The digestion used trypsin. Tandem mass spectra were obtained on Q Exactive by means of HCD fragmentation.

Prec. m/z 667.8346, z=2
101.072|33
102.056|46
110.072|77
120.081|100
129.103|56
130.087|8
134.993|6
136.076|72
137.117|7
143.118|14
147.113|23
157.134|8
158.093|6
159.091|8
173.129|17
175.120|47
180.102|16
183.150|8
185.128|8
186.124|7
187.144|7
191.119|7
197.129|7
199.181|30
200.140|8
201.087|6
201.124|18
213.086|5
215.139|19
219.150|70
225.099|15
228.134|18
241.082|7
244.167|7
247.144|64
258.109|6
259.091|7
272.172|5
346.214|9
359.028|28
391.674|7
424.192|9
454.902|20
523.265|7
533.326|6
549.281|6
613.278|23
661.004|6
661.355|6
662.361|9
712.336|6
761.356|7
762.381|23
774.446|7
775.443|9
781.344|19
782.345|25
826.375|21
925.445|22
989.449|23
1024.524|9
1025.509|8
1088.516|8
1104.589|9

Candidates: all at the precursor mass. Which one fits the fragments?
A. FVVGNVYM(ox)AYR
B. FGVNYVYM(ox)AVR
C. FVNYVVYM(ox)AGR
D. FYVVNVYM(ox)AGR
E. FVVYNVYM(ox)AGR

Answer: E (FVVYNVYM(ox)AGR). Match counts for b and y ions: 5 for A, 1 for B, 5 for C, 6 for D and 8 for E.

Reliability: very high
Annotation: 120.081 -> immonium F, 136.076 -> immonium Y, 158.093 -> y1-NH3, 175.120 -> y1, 219.150 -> a2, 247.144 -> b2, 346.214 -> b3, 549.281 -> y5-CH4SO, 613.278 -> y5, 712.336 -> y6, 826.375 -> y7, 925.445 -> y8-CH4SO, 989.449 -> y8, 1024.524 -> y9-CH4SO, 1088.516 -> y9